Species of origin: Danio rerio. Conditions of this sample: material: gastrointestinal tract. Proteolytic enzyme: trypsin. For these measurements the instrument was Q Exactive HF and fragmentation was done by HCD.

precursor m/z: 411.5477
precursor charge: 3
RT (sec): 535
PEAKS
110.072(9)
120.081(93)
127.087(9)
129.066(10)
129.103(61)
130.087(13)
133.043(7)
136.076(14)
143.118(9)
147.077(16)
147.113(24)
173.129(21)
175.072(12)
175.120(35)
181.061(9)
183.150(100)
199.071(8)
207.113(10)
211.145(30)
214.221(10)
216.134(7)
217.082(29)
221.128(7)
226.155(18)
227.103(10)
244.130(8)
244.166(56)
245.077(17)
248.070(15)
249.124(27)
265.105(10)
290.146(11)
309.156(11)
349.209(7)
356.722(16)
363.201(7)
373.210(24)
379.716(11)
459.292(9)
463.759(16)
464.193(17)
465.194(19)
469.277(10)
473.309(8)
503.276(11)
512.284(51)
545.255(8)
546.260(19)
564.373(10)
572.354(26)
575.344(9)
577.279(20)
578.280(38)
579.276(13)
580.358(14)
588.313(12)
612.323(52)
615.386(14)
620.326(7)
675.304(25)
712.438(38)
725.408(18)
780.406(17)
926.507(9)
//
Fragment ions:
147.113	y_1 +K
244.166	y_2 +P
459.292	y_4 +SK
615.386	y_6 +GV
712.438	y_7 +P
356.722	y_7 2+
175.072	b_2 +SS
129.103	y_1-H2O
130.087	y_1-NH3
226.155	y_2-H2O
147.077	a_2
133.043	imm. C(cam)
Candidates, best first:
- SSSC(cam)VPGVSKPK	firm
PTMs: carbamidomethylation on C4; Formula: C51H89N15O18S; Mass error: -1.5 ppm; Explained intensity: 22%; Backbone bonds with an ion: 6 of 11; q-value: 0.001; Order not shown by the fragments: S3-V5, G7-V8, S9-K10